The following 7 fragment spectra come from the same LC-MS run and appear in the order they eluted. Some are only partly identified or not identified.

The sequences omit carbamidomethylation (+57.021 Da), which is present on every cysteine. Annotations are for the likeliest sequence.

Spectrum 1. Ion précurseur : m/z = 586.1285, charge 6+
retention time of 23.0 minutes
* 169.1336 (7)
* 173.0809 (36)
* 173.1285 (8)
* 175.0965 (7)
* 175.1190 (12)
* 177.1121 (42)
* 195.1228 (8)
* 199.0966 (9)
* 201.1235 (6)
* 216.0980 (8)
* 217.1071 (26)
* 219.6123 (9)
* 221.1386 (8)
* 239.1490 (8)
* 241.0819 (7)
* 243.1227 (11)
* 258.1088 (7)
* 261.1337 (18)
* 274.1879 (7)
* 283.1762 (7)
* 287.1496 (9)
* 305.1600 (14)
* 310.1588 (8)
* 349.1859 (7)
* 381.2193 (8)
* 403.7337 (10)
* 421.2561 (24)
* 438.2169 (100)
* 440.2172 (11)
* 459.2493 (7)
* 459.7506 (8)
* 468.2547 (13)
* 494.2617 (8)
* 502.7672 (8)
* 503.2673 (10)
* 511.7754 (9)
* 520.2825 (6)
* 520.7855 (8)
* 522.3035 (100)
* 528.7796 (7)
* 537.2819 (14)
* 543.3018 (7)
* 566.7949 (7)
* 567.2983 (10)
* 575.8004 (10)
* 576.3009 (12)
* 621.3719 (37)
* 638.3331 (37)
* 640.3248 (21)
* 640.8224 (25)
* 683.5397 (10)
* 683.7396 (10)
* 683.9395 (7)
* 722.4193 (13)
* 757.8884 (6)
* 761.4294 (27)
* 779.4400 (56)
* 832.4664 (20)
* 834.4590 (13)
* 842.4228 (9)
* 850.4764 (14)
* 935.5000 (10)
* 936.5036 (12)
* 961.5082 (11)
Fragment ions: y1 = 175.1190, b11^3 = 440.2172, y12^2 = 757.8884
Match: VDYNRVGYTHLYSTTQVSVRPLEHTQYER [low]
Measured neutral mass: 3510.727 Da

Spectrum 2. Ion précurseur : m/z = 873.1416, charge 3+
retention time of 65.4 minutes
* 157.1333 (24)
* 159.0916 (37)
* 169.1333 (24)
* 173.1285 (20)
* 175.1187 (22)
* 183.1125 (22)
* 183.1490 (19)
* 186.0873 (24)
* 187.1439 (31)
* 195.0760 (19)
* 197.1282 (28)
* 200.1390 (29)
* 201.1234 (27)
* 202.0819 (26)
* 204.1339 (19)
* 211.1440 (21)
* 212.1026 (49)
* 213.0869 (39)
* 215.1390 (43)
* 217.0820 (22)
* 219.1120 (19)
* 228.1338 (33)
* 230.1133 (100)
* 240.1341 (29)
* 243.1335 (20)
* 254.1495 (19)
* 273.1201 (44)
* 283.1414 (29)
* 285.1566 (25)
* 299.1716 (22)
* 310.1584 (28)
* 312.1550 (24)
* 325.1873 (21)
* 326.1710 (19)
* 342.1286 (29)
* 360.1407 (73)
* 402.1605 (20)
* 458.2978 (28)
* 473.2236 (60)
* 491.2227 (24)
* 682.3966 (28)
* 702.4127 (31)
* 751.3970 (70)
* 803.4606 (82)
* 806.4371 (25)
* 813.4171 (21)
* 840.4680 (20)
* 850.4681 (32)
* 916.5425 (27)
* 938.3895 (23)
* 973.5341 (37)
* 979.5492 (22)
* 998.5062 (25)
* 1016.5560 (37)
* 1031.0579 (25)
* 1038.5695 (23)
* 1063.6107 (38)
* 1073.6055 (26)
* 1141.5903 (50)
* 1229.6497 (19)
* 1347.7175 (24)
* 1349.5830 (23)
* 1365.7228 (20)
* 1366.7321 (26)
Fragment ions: y2 = 204.1339, b2-H2O = 213.0869, internal GGTG = 273.1201, b3-H2O = 342.1286, b3 = 360.1407, b4 = 473.2236, y8 = 702.4127, y9 = 803.4606, y10 = 916.5425, y19^2 = 1016.5560, y11 = 1063.6107
Match: [Acetyl]-TSEIISFYKDKTVFITGGTGLLGK [high]
Error: -0.8 ppm; Explained intensity: 24%; Bonds covered: 8 of 23; Organism: Drosophila melanogaster; Measured neutral mass: 2616.403 Da

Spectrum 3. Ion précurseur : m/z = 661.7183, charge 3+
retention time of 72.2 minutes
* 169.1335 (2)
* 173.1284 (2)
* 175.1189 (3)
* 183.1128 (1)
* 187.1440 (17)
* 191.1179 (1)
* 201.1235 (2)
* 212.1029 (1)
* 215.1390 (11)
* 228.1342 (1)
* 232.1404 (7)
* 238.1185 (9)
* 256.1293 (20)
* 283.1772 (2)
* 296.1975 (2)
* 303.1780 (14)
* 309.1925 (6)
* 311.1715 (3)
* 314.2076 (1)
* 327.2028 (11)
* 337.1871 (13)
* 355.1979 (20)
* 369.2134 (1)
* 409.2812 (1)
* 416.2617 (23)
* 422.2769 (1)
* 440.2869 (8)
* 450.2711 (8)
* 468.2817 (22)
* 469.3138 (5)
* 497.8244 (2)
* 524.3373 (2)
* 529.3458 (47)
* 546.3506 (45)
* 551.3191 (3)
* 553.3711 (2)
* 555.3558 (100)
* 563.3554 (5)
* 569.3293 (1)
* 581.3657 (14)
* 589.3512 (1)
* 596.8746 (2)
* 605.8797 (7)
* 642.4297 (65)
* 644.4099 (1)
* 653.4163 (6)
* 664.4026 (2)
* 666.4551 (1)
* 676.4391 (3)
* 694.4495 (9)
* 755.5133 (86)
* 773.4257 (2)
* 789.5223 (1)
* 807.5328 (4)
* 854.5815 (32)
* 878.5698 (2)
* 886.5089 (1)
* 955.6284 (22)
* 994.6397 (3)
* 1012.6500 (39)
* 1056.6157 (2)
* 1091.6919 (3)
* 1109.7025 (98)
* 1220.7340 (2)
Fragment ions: a2 = 191.1179, y7 = 773.4257, y8 = 886.5089, y10 = 1056.6157
Match: FAPATVNLLGLLADNGRLK [low]
Measured neutral mass: 1982.133 Da

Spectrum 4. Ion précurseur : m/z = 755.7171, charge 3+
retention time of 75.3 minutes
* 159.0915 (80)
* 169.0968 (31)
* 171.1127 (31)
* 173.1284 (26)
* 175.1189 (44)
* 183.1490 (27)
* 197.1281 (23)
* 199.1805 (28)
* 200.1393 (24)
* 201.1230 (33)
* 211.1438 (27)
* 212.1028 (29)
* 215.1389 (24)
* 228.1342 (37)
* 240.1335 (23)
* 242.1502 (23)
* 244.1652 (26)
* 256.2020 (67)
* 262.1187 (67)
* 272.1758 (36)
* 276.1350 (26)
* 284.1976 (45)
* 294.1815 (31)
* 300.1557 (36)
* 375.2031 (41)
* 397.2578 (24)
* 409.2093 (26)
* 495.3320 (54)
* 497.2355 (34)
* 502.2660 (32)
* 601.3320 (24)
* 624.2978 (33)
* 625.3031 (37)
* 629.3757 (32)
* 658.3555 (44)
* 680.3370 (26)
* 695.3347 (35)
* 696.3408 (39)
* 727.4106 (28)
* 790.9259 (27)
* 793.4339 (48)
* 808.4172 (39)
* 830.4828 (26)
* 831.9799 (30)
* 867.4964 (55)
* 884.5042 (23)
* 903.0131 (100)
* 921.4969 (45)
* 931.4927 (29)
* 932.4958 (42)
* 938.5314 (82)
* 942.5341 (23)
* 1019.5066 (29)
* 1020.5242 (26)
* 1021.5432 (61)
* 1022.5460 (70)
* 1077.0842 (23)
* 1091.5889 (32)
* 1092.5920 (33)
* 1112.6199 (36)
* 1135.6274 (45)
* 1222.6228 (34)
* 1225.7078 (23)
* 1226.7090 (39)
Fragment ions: y1 = 175.1189, a3 = 200.1393, b3 = 228.1342, y8-NH3^2 = 502.2660, y5 = 680.3370, y17^2 = 1019.5066, y9 = 1091.5889, y9+i = 1092.5920, y10 = 1222.6228
Match: AGVSDQQMLLMANIIKDFDR [high]
Error: +0.1 ppm; Explained intensity: 12%; Bonds covered: 5 of 19; Organism: Drosophila melanogaster; Measured neutral mass: 2264.129 Da

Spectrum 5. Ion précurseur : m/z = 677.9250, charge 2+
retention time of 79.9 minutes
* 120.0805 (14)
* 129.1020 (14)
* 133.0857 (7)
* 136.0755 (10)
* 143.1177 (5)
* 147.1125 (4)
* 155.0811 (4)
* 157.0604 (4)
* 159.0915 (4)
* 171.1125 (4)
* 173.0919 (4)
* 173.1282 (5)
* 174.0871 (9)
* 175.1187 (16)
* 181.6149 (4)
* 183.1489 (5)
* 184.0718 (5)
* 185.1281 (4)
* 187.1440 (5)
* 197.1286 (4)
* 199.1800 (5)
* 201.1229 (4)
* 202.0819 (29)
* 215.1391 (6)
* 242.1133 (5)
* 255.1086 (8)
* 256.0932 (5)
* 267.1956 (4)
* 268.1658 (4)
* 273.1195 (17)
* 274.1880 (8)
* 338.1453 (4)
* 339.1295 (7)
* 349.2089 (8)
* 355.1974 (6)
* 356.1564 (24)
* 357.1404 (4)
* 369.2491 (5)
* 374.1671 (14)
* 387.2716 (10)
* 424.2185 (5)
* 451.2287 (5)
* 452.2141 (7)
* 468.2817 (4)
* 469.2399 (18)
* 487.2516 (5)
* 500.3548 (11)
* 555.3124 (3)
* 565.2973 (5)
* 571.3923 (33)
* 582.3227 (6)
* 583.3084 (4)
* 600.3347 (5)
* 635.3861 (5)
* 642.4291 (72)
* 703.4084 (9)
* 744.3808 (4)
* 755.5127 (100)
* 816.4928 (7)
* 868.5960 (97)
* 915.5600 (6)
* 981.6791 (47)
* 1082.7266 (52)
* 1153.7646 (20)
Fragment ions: internal AT-H2O = 155.0811, internal AT = 173.0919, a2 = 174.0871, y1 = 175.1187, b2-H2O = 184.0718, internal LA = 185.1281, internal TL-CO = 187.1440, internal TL-H2O = 197.1286, b2 = 202.0819, internal TL = 215.1391, b3-H2O = 255.1086, b3-NH3 = 256.0932, b3 = 273.1195, y2 = 274.1880, b4-H2O = 356.1564, b4-NH3 = 357.1404, internal LLAA = 369.2491, b4 = 374.1671, y3 = 387.2716, b5-H2O = 469.2399, b5 = 487.2516, y4 = 500.3548, y5 = 571.3923, b6-H2O = 582.3227, b6-NH3 = 583.3084, b6 = 600.3347, y6 = 642.4291, y7 = 755.5127, y8 = 868.5960, y9 = 981.6791, y10 = 1082.7266, y11 = 1153.7646
Match: NSATLLLAALIVR [very high]
Error: +0.8 ppm; Explained intensity: 78%; Bonds covered: 11 of 12; Organism: Drosophila melanogaster; Measured neutral mass: 1353.835 Da

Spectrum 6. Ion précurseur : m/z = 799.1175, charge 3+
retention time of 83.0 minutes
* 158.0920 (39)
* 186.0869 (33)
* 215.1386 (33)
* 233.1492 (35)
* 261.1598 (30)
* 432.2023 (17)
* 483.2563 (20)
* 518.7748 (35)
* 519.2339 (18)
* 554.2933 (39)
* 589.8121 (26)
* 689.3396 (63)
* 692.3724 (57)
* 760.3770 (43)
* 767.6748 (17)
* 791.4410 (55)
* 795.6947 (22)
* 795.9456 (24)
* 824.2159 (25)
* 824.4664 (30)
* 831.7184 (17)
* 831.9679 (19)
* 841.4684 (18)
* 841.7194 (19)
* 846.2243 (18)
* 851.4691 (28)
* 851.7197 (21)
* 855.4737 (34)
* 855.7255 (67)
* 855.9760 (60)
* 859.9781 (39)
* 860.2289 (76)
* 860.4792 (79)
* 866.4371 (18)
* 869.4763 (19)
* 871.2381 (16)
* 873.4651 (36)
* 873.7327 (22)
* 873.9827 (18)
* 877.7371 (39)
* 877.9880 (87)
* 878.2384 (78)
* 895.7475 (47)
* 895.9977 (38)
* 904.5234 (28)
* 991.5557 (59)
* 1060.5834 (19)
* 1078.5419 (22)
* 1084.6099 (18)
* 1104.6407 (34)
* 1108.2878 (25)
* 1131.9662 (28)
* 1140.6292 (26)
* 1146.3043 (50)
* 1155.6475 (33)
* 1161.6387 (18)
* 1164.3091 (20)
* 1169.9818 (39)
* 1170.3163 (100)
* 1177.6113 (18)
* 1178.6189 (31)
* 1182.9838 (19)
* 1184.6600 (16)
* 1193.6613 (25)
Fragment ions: y1-NH3 = 158.0920, internal GAG = 186.0869, a2 = 215.1386, b10^2 = 483.2563, b11^2 = 518.7748, b12^2 = 554.2933, b13^2 = 589.8121, y6 = 692.3724, y7 = 791.4410, b9 = 866.4371, y8 = 904.5234, y9 = 991.5557, y10 = 1104.6407, b13 = 1178.6189
Match: EIHSTGAGLVAAALISIVPGYISR [high]
Error: +1.5 ppm; Explained intensity: 23%; Bonds covered: 10 of 23; Measured neutral mass: 2394.331 Da
Apparently also in the isolation window: IFVPKDSCLVTFLLAGISCPR [z=3] - b2 = 261.1598, y3 = 432.2023, y4 = 519.2339, y6 = 689.3396, y7 = 760.3770, y8 = 873.4651

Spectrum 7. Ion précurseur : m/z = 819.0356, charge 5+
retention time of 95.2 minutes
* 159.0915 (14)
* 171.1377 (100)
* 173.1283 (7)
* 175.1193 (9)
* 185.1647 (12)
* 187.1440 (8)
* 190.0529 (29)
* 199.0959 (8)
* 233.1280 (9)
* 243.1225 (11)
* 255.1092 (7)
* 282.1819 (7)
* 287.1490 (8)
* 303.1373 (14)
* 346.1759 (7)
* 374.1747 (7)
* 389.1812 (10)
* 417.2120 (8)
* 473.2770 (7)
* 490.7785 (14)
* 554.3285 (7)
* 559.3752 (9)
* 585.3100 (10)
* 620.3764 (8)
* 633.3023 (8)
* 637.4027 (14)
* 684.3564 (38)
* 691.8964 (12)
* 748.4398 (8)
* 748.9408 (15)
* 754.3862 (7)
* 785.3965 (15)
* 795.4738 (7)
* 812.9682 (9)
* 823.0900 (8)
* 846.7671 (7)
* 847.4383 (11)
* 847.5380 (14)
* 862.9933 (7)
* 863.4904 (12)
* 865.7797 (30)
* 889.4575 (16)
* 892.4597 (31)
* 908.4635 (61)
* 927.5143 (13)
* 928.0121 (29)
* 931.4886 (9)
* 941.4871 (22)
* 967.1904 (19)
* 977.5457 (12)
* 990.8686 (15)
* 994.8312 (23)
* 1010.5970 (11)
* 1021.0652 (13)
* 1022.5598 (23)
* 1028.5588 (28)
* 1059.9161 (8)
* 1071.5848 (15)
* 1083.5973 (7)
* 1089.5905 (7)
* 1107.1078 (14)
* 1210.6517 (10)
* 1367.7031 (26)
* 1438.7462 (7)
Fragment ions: imm W = 159.0915, y1 = 175.1193, internal PAL = 282.1819, internal PLYV = 473.2770, b6-NH3 = 620.3764, internal PLYVC = 633.3023, b6 = 637.4027, y20^3 = 785.3965, y21^3 = 823.0900, y22^3 = 846.7671, b8 = 847.5380, y23^3 = 865.7797, y24^3 = 889.4575, y15-NH3^2 = 892.4597, y25^3 = 908.4635, y26^3 = 941.4871, y27^3 = 994.8312, b9 = 1010.5970
Match: KNPALIPLYVCVGAGAIGAVYYMARLATRNPDVTWNR [high]
Error: +0.5 ppm; Explained intensity: 31%; Bonds covered: 12 of 36; Organism: Drosophila melanogaster; Measured neutral mass: 4090.142 Da

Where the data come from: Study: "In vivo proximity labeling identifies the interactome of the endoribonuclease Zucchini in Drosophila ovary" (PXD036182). The specimen is from Drosophila melanogaster. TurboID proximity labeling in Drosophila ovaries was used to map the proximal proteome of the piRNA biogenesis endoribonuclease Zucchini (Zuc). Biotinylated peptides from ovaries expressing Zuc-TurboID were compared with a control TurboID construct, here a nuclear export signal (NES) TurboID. Conditions of this sample: material: ovary; genotype: transgenic Zucchini-TurboID; treatment: bait: Zucchini-TurboID; extract: streptavidin-enriched biotinylated peptides. The peptides result from digestion with trypsin. Instrument used: Orbitrap Eclipse. Fragmentation used: HCD.